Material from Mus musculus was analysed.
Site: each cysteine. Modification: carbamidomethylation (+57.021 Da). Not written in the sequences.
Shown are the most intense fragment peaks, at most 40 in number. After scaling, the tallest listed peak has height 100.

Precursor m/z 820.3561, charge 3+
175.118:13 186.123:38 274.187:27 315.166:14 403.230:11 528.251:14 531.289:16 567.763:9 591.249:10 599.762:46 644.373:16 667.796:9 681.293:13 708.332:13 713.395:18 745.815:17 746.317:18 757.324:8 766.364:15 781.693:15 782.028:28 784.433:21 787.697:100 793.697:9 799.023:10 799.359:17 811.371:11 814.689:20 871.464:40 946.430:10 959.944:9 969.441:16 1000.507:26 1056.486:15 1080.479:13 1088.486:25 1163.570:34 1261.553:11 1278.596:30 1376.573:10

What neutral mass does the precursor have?
2458.046 Da = 3 × (m/z − 1.00728).

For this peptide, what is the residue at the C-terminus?
R, that is, arginine.

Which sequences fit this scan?
GKEEM[+15.9949]LNQHDYESAS[+79.9663]LQEVR (confidence 99%)

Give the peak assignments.
y1+ at 175.118 | b2+ at 186.123 | y2+ at 274.187 | b3+ at 315.166 | y3+ at 403.230 | y4+ at 531.289 | b5+ at 591.249 | b10++ at 599.762 | y5+ at 644.373 | b11++ at 681.293 | y12-H3PO4++ at 708.332 | y6-H3PO4+ at 713.395 | b12++ at 745.815 | b12++ M+1 at 746.317 | y12++ at 757.324 | y7-H3PO4+ at 784.433 | precursor-H3PO4+++ at 787.697 | precursor-CH4SO+++ at 799.023 | precursor-CH4SO+++ M+1 at 799.359 | y6+ at 811.371 | precursor-NH3+++ at 814.689 | y8-H3PO4+ at 871.464 | b8+ at 946.430 | y8+ at 969.441 | y9-H3PO4+ at 1000.507 | y9-H2O+ at 1080.479 | y18-H3PO4++ at 1088.486 | y10-H3PO4+ at 1163.570 | y10+ at 1261.553 | y11-H3PO4+ at 1278.596 | y11+ at 1376.573

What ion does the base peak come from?
The peak at m/z 787.697 comes from precursor-H3PO4+++, that is, the whole peptide after loss of phosphoric acid.

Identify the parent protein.
Alpha-actinin-3 (Actn3, O88990), residues 425 to 444.